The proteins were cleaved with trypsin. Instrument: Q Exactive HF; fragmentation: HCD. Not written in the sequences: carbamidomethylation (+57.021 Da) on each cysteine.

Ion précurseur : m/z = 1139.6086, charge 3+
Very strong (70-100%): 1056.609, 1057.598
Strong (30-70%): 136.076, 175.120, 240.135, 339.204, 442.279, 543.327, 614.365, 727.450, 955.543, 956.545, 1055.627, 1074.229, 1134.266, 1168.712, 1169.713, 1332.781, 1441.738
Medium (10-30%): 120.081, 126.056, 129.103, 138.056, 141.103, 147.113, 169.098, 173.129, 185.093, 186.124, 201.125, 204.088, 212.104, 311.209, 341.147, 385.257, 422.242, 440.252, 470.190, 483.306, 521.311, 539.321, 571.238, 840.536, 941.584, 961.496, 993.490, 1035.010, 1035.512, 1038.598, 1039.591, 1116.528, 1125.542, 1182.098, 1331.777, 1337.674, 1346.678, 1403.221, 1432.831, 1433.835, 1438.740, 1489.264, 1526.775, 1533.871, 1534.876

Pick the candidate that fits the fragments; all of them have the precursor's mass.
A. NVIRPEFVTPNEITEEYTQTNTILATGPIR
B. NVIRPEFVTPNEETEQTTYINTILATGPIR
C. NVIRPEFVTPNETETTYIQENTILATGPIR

B fits best. b and y ion matches: 11 for A, 15 for B and 11 for C.

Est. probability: 99%
Ion assignments:
120.081: Imm-F
136.076: Imm-Y
175.120: y1
186.124: a2
341.147: internal PNE
385.257: y3
442.279: y4
470.190: internal PNEE
483.306: b4
543.327: y5
571.238: internal PNEET
614.365: y6
727.450: y7
840.536: y8
941.584: y9
955.543: b8
956.545: b8 M+1
1038.598: y10-NH3
1055.627: y10
1116.528: b19-NH3++
1168.712: y11
1169.713: y11 M+1
1331.777: y12
1332.781: y12 M+1
1432.831: y13
1433.835: y13 M+1
1533.871: y14
1534.876: y14 M+1